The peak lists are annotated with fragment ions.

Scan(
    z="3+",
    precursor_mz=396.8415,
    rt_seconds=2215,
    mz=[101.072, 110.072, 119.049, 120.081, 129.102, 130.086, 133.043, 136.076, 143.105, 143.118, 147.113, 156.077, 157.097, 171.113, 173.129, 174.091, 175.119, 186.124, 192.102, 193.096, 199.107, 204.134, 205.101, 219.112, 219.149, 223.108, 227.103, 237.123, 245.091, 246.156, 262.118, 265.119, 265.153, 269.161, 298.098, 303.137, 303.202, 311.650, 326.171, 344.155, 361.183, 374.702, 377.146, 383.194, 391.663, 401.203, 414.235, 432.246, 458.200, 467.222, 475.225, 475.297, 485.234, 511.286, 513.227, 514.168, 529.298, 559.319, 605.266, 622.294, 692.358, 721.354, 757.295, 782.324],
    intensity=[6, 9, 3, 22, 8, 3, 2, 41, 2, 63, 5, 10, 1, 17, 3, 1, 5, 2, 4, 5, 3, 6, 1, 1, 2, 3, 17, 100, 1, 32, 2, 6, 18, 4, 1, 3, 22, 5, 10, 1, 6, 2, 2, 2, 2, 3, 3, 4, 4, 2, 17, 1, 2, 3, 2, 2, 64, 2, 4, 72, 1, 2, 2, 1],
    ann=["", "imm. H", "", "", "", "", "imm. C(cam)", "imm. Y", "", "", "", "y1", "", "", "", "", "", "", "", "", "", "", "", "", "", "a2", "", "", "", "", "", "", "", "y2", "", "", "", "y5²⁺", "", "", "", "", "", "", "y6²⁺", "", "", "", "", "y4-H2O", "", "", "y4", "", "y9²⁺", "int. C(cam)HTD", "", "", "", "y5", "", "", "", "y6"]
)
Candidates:
- YSGVC(cam)HTDLH (0.99)
PTMs: carbamidomethylation on C5 | Monoisotopic mass: 1187.5030 Da | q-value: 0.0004 | Precursor neutral mass: 1187.503 Da | Cleavage: one end was not made by the enzyme | Order not shown by the fragments: S2-V4, T7-D8

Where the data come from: Protease: trypsin. Fragmentation was carried out by HCD.